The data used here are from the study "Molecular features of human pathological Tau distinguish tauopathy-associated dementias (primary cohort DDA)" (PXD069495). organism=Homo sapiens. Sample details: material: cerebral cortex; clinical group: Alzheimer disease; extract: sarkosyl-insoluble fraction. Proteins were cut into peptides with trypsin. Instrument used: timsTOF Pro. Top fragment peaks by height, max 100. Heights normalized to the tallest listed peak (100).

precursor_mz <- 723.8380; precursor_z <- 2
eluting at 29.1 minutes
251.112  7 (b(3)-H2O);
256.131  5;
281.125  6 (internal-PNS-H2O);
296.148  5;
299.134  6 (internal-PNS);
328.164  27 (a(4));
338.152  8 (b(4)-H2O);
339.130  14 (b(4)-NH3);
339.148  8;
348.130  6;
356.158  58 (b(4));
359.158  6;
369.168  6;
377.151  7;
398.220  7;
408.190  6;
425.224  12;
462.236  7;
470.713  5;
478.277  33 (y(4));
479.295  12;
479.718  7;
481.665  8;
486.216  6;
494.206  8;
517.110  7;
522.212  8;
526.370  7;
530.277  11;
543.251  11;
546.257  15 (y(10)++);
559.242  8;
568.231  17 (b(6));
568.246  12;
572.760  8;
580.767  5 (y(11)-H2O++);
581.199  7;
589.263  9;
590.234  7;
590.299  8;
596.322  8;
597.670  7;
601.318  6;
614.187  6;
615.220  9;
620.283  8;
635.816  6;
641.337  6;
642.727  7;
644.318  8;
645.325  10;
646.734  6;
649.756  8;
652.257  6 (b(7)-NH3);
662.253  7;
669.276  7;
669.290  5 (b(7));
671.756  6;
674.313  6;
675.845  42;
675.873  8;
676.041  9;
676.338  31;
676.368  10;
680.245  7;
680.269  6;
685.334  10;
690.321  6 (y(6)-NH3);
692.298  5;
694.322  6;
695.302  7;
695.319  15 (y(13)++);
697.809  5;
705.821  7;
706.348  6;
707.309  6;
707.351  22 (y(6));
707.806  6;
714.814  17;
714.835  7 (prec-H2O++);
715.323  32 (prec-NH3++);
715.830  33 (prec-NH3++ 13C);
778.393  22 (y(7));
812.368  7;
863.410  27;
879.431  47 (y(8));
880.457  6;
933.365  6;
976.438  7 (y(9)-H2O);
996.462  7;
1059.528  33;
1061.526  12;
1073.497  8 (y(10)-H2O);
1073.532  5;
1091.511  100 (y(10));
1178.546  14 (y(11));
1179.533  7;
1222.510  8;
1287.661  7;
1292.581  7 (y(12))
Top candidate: GPNSPDTANDGFVR
Estimated probability: 99%
Modified residues: none | Cleavages seen: 8 of 13 | Neutral mass: 1445.661 Da | Order not shown by the fragments: P5-D6, N9-D10, G11-R14